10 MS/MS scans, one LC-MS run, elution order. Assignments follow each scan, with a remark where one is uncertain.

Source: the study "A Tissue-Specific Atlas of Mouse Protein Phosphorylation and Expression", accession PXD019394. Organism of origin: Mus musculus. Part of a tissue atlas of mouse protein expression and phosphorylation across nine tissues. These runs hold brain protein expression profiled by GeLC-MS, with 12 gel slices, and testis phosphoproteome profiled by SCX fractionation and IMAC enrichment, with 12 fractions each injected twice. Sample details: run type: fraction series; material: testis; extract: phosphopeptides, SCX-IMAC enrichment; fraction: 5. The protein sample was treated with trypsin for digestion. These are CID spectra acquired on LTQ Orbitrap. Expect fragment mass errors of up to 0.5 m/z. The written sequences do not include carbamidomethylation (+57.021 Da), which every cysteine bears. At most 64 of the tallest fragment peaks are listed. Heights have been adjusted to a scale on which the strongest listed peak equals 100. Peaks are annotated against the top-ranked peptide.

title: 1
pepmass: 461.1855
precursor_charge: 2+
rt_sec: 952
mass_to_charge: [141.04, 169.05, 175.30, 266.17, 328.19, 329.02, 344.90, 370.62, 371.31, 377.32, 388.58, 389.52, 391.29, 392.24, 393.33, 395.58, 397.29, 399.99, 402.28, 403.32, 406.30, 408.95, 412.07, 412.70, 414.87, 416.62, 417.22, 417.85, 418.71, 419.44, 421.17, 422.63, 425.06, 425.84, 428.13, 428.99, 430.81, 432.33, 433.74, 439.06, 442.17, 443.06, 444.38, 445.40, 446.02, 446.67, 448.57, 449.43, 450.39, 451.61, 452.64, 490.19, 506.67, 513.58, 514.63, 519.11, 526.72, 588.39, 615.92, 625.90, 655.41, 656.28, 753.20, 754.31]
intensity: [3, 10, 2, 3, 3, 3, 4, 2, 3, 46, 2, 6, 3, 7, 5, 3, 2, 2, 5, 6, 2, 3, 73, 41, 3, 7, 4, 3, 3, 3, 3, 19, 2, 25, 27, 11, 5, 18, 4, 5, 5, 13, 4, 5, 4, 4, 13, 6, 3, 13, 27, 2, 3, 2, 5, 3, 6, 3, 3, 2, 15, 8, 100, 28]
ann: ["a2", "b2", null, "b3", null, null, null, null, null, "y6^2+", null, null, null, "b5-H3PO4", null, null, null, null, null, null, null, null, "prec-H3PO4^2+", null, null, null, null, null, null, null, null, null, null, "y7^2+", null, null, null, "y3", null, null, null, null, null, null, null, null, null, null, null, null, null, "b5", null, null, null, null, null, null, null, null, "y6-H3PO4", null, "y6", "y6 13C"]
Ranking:
- APPS[+79.9663]GCPR - uncertain, 55%

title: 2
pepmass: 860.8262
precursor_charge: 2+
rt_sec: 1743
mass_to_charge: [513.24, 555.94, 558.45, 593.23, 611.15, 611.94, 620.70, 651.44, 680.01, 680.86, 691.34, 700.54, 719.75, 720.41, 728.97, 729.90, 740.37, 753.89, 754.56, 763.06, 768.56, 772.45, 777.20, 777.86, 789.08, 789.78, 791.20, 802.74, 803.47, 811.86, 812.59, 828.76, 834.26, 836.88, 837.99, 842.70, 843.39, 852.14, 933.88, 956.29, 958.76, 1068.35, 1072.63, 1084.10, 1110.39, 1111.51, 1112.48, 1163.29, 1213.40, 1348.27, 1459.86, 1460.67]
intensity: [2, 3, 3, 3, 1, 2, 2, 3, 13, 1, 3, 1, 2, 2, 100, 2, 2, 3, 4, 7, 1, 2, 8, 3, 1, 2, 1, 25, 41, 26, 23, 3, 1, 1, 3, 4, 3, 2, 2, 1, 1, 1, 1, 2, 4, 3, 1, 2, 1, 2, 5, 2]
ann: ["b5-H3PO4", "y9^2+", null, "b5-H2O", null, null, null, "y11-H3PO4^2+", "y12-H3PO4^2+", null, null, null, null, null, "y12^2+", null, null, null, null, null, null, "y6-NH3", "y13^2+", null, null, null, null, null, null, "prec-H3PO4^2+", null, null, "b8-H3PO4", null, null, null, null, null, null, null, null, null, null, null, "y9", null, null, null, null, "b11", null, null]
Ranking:
- S[+79.9663]PGCEPGS[+79.9663]PRYEPK - favoured, 80%
- S[+79.9663]PGCEPGSPRY[+79.9663]EPK - outside chance, 20%
The fragments leave the site open.

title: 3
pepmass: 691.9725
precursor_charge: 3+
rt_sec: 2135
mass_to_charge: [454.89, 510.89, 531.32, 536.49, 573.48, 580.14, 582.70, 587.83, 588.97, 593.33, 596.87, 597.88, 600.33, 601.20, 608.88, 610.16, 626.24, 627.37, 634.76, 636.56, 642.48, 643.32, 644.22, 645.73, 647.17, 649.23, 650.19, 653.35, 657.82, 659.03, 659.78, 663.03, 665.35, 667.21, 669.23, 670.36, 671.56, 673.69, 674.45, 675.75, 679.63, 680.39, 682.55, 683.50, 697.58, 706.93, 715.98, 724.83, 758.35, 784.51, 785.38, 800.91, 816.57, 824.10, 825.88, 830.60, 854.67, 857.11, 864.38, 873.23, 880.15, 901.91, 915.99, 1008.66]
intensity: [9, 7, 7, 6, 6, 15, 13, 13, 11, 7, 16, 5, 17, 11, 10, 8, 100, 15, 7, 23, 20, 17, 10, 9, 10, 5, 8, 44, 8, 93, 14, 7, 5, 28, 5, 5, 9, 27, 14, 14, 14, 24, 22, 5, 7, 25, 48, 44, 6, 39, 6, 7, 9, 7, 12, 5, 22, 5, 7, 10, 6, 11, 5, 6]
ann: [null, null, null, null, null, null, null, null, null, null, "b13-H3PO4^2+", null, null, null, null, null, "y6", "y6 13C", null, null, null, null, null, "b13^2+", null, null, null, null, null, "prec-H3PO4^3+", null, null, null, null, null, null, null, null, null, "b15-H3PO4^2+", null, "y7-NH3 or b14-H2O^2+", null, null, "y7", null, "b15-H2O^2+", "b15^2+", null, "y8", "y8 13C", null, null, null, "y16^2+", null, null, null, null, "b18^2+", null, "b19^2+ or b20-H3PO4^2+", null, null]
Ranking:
- AAGGS[+79.9663]SQGS[+79.9663]RASLSAPTVGPR - outside chance, 30%
- AAGGS[+79.9663]S[+79.9663]QGSRASLSAPTVGPR - outside chance, 20%
- AAGGS[+79.9663]SQGSRAS[+79.9663]LSAPTVGPR - outside chance, 20%
- AAGGSS[+79.9663]QGS[+79.9663]RASLSAPTVGPR - outside chance, 5%
The fragments leave the site open.

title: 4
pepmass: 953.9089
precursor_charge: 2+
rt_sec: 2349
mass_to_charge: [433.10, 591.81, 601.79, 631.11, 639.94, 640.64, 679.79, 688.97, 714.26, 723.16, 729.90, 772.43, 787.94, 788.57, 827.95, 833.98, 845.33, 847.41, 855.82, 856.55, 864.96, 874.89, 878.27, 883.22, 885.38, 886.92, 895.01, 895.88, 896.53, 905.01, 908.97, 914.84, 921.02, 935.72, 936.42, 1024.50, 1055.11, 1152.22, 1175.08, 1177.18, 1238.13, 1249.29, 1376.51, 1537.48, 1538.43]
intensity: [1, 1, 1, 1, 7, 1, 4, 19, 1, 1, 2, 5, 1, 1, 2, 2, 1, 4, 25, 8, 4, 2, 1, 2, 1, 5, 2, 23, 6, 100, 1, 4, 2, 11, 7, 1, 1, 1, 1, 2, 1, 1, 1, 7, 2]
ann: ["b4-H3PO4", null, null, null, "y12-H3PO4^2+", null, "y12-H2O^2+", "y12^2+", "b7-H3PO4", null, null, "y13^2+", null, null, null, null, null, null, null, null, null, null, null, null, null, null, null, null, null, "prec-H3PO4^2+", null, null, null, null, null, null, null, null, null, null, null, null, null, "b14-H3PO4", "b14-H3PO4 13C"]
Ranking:
- FSES[+79.9663]PPSALQTSRS[+79.9663]PR - favoured, 75%
- FSES[+79.9663]PPSALQTS[+79.9663]RSPR - outside chance, 15%
- FSES[+79.9663]PPSALQT[+79.9663]SRSPR - outside chance, 5%
The fragments leave the site open.
Source protein: NKAP-like protein (Nkapl, Q5SZT7)
Location: 22-37

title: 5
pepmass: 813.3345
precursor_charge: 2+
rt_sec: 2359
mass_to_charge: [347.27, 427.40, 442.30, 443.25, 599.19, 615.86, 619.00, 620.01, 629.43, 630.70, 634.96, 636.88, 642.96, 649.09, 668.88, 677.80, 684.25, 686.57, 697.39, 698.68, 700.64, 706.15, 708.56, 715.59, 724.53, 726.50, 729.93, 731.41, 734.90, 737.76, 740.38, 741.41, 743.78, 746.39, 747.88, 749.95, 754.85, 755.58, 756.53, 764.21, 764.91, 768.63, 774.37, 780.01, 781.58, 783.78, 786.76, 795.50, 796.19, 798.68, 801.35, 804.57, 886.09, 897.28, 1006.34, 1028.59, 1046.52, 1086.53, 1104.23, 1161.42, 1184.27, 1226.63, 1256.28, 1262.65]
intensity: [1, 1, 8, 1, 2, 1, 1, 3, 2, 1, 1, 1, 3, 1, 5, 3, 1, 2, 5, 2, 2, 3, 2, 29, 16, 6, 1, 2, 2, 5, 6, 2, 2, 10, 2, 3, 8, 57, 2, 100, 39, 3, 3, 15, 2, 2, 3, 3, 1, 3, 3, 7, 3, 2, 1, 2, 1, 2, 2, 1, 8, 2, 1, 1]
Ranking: not identified

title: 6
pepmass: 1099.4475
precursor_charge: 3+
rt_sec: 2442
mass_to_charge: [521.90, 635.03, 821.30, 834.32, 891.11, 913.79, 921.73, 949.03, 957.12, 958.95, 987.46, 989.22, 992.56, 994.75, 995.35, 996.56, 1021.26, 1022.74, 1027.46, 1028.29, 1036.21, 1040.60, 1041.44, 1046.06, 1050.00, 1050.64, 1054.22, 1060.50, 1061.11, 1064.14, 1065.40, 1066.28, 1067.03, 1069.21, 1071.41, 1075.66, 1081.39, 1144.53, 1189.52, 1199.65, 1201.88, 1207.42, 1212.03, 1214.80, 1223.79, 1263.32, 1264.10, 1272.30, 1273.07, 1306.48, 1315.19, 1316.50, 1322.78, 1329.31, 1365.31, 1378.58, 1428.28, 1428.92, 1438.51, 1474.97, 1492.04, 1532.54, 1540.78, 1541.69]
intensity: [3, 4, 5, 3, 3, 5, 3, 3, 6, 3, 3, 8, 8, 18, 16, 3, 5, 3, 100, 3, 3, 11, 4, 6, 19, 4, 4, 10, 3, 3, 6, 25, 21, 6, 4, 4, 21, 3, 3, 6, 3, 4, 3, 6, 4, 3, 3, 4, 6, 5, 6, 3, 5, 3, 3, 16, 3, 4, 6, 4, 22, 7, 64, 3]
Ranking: not identified

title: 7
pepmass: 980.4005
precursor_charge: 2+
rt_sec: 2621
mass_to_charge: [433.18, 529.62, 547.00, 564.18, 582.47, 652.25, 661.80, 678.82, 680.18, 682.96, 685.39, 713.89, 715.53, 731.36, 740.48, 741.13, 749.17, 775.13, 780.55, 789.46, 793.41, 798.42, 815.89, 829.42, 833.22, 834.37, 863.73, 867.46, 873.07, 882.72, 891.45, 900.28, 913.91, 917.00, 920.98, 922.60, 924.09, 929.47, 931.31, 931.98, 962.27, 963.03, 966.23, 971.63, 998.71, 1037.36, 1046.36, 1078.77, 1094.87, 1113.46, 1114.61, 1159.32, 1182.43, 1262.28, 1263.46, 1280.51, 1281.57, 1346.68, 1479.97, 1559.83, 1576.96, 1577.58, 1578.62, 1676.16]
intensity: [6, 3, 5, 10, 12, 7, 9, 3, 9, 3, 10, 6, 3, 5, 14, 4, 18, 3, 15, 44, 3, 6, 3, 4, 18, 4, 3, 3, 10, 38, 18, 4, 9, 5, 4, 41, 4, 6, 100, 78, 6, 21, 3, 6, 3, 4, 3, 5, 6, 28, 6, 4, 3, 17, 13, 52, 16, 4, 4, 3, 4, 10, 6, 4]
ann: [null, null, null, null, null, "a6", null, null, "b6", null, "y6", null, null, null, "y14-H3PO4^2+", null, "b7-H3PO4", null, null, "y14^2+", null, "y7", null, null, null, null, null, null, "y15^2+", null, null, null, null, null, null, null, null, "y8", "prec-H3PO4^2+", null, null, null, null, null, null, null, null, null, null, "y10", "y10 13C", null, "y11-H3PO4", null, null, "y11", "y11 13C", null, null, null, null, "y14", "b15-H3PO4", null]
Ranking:
- TNS[+79.9663]PSIS[+79.9663]PSMLSNAEHK - favoured, 70%
- T[+79.9663]NSPSIS[+79.9663]PSMLSNAEHK - outside chance, 25%
The fragments leave the site open.
Source protein: Ataxin-2 (Atxn2, O70305)
Location: 830-846

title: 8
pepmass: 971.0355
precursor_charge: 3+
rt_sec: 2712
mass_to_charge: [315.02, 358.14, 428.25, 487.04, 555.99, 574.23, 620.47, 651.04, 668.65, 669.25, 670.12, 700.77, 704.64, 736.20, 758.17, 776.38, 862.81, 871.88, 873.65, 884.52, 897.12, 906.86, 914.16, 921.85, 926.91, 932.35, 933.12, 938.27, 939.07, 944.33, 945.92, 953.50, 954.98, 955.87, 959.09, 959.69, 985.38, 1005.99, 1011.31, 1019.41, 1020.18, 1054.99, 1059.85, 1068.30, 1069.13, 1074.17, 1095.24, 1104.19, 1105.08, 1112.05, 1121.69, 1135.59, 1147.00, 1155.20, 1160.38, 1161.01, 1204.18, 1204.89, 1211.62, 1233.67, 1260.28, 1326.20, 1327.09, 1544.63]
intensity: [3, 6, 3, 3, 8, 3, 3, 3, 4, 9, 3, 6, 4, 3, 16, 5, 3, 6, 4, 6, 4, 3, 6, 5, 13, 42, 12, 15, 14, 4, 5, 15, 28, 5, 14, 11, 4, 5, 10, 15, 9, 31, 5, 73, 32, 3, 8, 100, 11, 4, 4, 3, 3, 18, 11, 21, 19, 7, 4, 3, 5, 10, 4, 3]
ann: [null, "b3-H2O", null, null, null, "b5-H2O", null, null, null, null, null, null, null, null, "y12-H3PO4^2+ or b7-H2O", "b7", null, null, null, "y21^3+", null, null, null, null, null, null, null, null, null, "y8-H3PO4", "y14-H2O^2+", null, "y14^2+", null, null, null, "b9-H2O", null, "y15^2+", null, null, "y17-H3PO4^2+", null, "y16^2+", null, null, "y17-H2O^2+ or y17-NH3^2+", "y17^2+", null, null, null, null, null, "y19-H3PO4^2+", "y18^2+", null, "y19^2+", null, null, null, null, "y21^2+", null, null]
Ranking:
- EMDESLANLS[+79.9663]EDEYYS[+79.9663]EEERNAK - uncertain, 50%
- EMDESLANLSEDEY[+79.9663]YS[+79.9663]EEERNAK - outside chance, 15%
- EMDESLANLSEDEYY[+79.9663]S[+79.9663]EEERNAK - outside chance, 10%
- EMDESLANLS[+79.9663]EDEY[+79.9663]YSEEERNAK - outside chance, 10%
The fragments leave the site open.

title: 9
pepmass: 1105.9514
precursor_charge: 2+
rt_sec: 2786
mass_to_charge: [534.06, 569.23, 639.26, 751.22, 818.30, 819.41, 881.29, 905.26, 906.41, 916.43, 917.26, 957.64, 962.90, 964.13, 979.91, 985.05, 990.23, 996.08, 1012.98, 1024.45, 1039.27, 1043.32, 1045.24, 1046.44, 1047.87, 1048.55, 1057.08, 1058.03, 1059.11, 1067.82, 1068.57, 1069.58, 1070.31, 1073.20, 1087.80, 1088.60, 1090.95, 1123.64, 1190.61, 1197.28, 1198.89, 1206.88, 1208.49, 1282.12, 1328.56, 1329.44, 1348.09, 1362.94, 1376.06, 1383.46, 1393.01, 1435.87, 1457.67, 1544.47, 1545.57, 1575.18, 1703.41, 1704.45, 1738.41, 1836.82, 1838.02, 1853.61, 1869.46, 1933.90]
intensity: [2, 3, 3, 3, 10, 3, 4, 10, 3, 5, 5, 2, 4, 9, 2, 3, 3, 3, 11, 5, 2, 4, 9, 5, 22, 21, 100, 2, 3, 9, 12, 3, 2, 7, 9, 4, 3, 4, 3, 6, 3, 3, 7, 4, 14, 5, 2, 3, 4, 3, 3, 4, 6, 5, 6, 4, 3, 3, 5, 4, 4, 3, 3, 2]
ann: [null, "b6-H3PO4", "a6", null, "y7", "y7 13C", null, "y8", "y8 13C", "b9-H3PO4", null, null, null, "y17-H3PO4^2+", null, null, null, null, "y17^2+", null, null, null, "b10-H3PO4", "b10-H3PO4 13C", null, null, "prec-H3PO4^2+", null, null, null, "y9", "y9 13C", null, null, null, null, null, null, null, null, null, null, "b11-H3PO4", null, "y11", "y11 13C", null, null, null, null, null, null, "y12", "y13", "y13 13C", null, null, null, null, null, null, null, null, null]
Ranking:
- SVAS[+79.9663]NQSEMEYSSLQDMPK - probable, 85%
- S[+79.9663]VASNQSEMEYSSLQDMPK - outside chance, 10%
The fragments leave the site open.
Source protein: Cell cycle and apoptosis regulator protein 2 (Ccar2, Q8VDP4)
Location: 674-692
Residues whose order the peaks leave open: S1-V2, A3-Q6, M9-E10, S13-K19

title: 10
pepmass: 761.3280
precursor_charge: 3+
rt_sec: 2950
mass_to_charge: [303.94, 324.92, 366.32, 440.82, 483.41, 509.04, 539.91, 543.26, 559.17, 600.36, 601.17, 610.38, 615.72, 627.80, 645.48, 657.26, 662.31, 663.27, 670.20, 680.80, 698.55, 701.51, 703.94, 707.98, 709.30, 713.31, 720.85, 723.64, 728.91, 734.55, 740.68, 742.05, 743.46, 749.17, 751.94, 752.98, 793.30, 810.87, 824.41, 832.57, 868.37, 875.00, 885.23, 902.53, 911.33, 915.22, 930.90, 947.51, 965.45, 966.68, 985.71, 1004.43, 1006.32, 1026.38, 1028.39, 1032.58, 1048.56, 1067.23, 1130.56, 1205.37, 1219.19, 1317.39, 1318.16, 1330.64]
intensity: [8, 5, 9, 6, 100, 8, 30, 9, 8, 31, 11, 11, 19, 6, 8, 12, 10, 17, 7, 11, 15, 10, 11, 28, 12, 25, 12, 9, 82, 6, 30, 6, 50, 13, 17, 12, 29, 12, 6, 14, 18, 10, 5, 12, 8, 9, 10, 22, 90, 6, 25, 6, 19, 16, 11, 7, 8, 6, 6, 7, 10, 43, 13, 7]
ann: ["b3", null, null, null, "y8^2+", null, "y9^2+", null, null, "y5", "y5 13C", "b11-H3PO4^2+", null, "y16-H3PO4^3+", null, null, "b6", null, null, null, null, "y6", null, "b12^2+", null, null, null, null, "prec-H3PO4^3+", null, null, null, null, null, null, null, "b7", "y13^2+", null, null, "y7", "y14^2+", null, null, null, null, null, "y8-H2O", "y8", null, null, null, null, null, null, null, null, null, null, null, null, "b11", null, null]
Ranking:
- GMDTEKMS[+79.9663]PFLPS[+79.9663]TPTNLR - uncertain, 60%
- GMDTEKMS[+79.9663]PFLPST[+79.9663]PTNLR - outside chance, 25%
- GMDTEKMS[+79.9663]PFLPSTPT[+79.9663]NLR - outside chance, 5%
The fragments leave the site open.
Source protein: Probable E3 SUMO-protein ligase RNF212 (Rnf212, F6TQD1)
Location: 277-295